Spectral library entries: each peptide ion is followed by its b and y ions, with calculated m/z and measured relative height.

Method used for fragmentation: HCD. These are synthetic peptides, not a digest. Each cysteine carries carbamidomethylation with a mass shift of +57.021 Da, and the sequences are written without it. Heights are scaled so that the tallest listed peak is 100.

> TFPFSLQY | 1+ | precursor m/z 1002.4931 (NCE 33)
[
249.1234 38 "b2"
310.1397 38 "y2"
346.1761 13 "b3"
510.2558 23 "y4"
580.2766 12 "b5"
657.3243 20 "y5"
693.3607 13 "b6"
754.3770 100 "y6"
]

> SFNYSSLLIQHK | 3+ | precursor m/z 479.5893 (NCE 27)
[
147.1128 11 "y1"
235.1077 37 "b2"
263.1608 3 "y4++"
284.1717 23 "y2"
319.7029 7 "y5++"
349.1506 7 "b3"
376.2449 4 "y6++"
412.2303 18 "y3"
419.7609 8 "y7++"
463.2769 31 "y8++"
512.2140 4 "b4"
525.3143 47 "y4"
544.8086 44 "y9++"
601.8300 100 "y10++"
638.3984 46 "y5"
675.3643 11 "y11++"
751.4825 15 "y6"
838.5145 32 "y7"
925.5466 63 "y8"
1088.6099 3 "y9"
]

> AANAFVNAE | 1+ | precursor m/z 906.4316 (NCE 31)
[
143.0815 4 "b2"
219.0975 5 "y2"
257.1244 63 "b3"
328.1616 100 "b4"
475.2299 59 "b5"
574.2984 27 "b6"
688.3413 10 "b7"
759.3784 17 "b8"
]

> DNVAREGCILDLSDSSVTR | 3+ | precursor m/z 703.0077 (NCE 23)
[
175.1190 6 "y1"
230.0771 14 "b2"
276.1666 5 "y2"
329.1456 5 "b3"
375.2350 3 "y3"
400.1827 5 "b4"
432.7247 6 "y8++"
451.6929 13 "b8++"
462.2671 11 "y4"
508.2349 26 "b9++"
546.7802 10 "y10++"
549.2991 19 "y5"
556.2838 10 "b5"
564.7770 15 "b10++"
622.2904 81 "b11++"
664.3260 48 "y6"
678.8325 22 "b12++"
683.3376 4 "y12++"
685.3264 17 "b6"
722.3484 14 "b13++"
742.3478 4 "b7"
751.3581 100 "y7"
779.8619 5 "b14++"
823.3779 5 "b15++"
864.4421 30 "y8"
889.9387 23 "y16++"
902.3785 23 "b8"
916.4282 8 "b17++"
939.4729 13 "y17++"
979.4691 70 "y9"
1015.4626 39 "b9"
1092.5531 17 "y10"
1128.5466 12 "b10"
1243.5736 20 "b11"
]

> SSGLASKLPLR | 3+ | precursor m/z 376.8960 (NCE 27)
[
175.0713 25 "b2"
175.1190 19 "y1"
193.1315 10 "y3++"
232.0928 4 "b3"
249.6736 2 "y4++"
288.2030 6 "y2"
313.7210 6 "y5++"
345.1768 2 "b4"
357.2371 16 "y6++"
385.2558 100 "y3"
392.7556 43 "y7++"
416.2140 5 "b5"
449.2976 14 "y8++"
477.8084 76 "y9++"
498.3398 51 "y4"
503.2460 1 "b6"
521.3244 56 "y10++"
626.4348 19 "y5"
631.3409 2 "b7"
713.4669 37 "y6"
784.5040 31 "y7"
]

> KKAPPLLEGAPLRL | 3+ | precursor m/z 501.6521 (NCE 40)
[
129.1022 24 "b2++"
132.1019 7 "y1"
213.1472 6 "b4++"
249.6736 35 "y4++"
257.1972 6 "b2"
261.6736 22 "b5++"
285.1921 1 "y5++"
288.2030 11 "y2"
318.2156 15 "b6++"
328.2343 6 "b3"
374.7576 3 "b7++"
401.2871 15 "y3"
425.2871 9 "b4"
439.2789 5 "b8++"
498.3398 71 "y4"
522.3398 3 "b5"
569.3770 13 "y5"
588.3610 2 "y11++"
626.3984 100 "y6"
635.4239 24 "b6"
748.5080 4 "b7"
755.4410 64 "y7"
868.5251 20 "y8"
981.6091 2 "y9"
]

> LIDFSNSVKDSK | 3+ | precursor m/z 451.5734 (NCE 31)
[
147.1128 16 "y1"
175.0895 8 "y3++"
227.1754 22 "b2"
234.1448 100 "y2"
342.2024 5 "b3"
349.1718 22 "y3"
389.2087 5 "y7++"
432.7247 22 "y8++"
477.2667 27 "y4"
506.2589 28 "y9++"
563.7724 48 "y10++"
576.3351 17 "y5"
620.3144 11 "y11++"
663.3672 31 "y6"
777.4101 31 "y7"
864.4421 77 "y8"
1011.5106 9 "y9"
1126.5375 8 "y10"
]

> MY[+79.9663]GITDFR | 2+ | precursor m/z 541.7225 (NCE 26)
[
175.1190 7 "y1"
322.1874 100 "y2"
375.0774 49 "b2"
432.0989 26 "b3"
437.2143 9 "y3"
538.2620 39 "y4"
545.1829 21 "b4"
646.2307 3 "b5"
651.3461 6 "y5"
708.3675 77 "y6"
761.2576 22 "b6"
951.3972 46 "y7"
]

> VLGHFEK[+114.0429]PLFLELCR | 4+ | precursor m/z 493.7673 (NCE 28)
[
175.1190 6 "y1"
213.1598 8 "b2"
224.6205 3 "y3++"
335.1496 19 "y2"
345.6838 7 "y5++"
407.2401 3 "b4"
428.2363 2 "b10+++"
448.2337 60 "y3"
463.2481 2 "b7++"
511.7745 2 "b8++"
524.2864 5 "y8++"
554.3085 9 "b5"
568.3166 12 "b9++"
577.2762 100 "y4"
587.3031 15 "y13+++"
624.9978 15 "y14+++"
641.8508 23 "b10++"
645.3553 4 "y9++"
683.3511 6 "b6"
690.3604 56 "y5"
698.3928 5 "b11++"
709.8766 1 "y10++"
762.9141 2 "b12++"
783.4109 1 "y11++"
837.4287 26 "y6"
925.4890 6 "b7"
950.5128 3 "y7"
1047.5656 4 "y8"
1135.6259 1 "b9"
]

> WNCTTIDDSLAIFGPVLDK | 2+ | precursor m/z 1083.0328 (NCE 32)
[
147.1128 21 "y1"
262.1397 60 "y2"
301.1295 30 "b2"
375.2238 27 "y3"
461.1602 20 "b3"
571.3450 45 "y5"
628.3665 91 "y6"
695.3666 30 "y13++"
775.4349 100 "y7"
888.5189 34 "y8"
959.5560 34 "y9"
1072.6401 13 "y10"
1159.6721 16 "y11"
1274.6991 23 "y12"
1389.7261 52 "y13"
1502.8101 17 "y14"
1603.8578 16 "y15"
1704.9054 17 "y16"
]

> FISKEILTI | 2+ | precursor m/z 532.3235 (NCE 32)
[
132.1019 51 "y1"
261.1598 100 "b2"
348.1918 8 "b3"
402.2473 9 "y7++"
466.7762 4 "b8++"
476.2867 12 "b4"
605.3293 23 "b5"
716.4553 3 "y6"
718.4134 44 "b6"
803.4873 66 "y7"
831.4974 34 "b7"
916.5714 5 "y8"
932.5452 14 "b8"
]

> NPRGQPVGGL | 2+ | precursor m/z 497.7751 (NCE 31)
[
132.1019 44 "y1"
189.1234 26 "y2"
246.1448 17 "y3"
277.1457 17 "b5++"
325.6721 20 "b6++"
368.2041 5 "b3"
375.2063 6 "b7++"
403.7170 5 "b8++"
425.2256 4 "b4"
442.2660 22 "y5"
553.2841 100 "b5"
650.3369 3 "b6"
749.4053 60 "b7"
806.4268 21 "b8"
863.4482 22 "b9"
]

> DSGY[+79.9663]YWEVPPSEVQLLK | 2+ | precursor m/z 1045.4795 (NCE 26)
[
503.1174 9 "b4"
600.4079 1 "y5"
666.1807 7 "b5"
852.2600 5 "b6"
913.5353 2 "y8"
981.3026 16 "b7"
1010.5881 100 "y9"
1080.3710 25 "b8"
1109.6565 9 "y10"
1238.6991 7 "y11"
1424.7784 4 "y12"
1587.8417 1 "y13"
]

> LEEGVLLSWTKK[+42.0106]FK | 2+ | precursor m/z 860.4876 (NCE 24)
[
147.1128 9 "y1"
243.1339 11 "b2"
294.1812 23 "y2"
429.1980 11 "b4"
464.2867 28 "y3"
528.2664 34 "b5"
641.3505 39 "b6"
674.9030 56 "y11++"
693.4294 26 "y5"
739.4243 97 "y12++"
754.4345 7 "b7"
803.9456 28 "y13++"
879.5087 38 "y6"
966.5407 100 "y7"
1079.6248 83 "y8"
1192.7089 93 "y9"
1348.7987 12 "y11"
1426.7941 13 "b12"
1477.8413 8 "y12"
]